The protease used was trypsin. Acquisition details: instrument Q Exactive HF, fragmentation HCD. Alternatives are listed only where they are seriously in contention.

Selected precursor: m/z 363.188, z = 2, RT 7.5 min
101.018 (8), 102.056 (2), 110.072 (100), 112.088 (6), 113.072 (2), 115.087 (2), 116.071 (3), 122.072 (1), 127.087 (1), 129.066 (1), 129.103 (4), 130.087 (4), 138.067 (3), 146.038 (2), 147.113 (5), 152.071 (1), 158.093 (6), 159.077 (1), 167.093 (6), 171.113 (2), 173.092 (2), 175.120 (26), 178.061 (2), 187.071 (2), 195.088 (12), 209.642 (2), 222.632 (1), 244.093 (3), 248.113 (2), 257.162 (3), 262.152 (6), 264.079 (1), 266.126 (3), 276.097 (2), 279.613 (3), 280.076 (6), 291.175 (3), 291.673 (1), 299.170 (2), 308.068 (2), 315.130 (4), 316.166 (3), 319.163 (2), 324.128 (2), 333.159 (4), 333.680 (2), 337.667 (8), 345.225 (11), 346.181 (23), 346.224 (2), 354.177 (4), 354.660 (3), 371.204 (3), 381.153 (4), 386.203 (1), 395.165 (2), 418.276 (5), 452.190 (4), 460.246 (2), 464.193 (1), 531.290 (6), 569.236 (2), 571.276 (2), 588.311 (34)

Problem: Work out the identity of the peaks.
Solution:
Imm-H 110.07
Imm-R-NH3 112.09
int GA 129.07
y1-NH3 158.09
int AD-CO 159.08
a2 167.09
int AV 171.11
y1 175.12
int AD 187.07
b2 195.09
int GAD 244.09
b3-H2O 248.11
y2-NH3 257.16
b3 266.13
int GADA 315.13
y3 345.23
b4 381.15
b5 452.19
y5 531.29
y6 588.31

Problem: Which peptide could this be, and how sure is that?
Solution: HGADAVR, 99%

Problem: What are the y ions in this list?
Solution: y1, y3, y5 and y6.

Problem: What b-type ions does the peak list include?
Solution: b2, b3, b4 and b5.